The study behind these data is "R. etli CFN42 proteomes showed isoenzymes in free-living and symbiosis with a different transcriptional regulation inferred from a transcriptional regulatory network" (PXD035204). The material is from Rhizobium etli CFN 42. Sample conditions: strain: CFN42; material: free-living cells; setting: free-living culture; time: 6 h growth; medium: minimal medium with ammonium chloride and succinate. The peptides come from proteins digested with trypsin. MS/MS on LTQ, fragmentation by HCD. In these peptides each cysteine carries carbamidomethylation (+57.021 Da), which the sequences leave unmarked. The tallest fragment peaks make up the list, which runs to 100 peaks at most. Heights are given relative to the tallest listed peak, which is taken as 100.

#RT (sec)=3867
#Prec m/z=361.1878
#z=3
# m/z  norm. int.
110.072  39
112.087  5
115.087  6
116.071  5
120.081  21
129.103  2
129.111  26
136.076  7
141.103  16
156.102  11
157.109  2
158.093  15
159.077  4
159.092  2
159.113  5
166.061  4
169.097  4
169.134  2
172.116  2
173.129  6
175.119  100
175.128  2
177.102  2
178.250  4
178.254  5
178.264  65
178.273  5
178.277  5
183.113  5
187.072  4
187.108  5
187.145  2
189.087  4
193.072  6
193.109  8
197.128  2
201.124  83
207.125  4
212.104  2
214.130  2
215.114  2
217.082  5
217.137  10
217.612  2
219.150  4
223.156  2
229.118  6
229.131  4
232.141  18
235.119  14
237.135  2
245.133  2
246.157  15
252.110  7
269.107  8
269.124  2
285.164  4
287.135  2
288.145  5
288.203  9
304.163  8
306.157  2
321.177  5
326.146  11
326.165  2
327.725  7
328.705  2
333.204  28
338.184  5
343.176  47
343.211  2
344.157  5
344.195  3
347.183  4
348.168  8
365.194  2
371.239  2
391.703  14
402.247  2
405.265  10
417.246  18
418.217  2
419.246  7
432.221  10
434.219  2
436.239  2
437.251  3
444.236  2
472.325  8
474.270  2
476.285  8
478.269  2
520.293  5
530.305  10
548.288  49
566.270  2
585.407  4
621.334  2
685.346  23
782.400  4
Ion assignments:
m/z 175.119: y1 +R
m/z 304.163: y2 +E
m/z 417.246: y3 +I
m/z 548.288: y4 +M
m/z 685.346: y5 +H
m/z 343.176: y5++
m/z 782.400: y6 +P
m/z 391.703: y6++
m/z 229.118: b2 +DI
m/z 157.109: y1-H2O
m/z 158.093: y1-NH3
m/z 287.135: y2-NH3
m/z 418.217: y7-H2O++
m/z 201.124: a2
m/z 141.103: int. AP-CO
m/z 169.097: int. AP
m/z 207.125: int. PH-CO
m/z 217.137: int. MI-CO
m/z 235.119: int. PH
m/z 245.133: int. MI
m/z 269.107: int. HM
m/z 306.157: int. APH
m/z 110.072: imm(H)
m/z 112.087: imm(R-NH3)
Suggested sequence: DIAPHMIER - near certain, 99%
Chemical formula: C46H76N14O14S; Theoretical neutral mass: 1080.5386 Da; Error: +2.7 ppm; Intensity explained: 50%; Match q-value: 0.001; Protein: Probable ribitol 2-dehydrogenase protein (RHE_PE00178, Q2K0H1); Protein positions: 122-130; Precursor neutral mass: 1080.542 Da; Order not fixed by the main ion series: D1-I2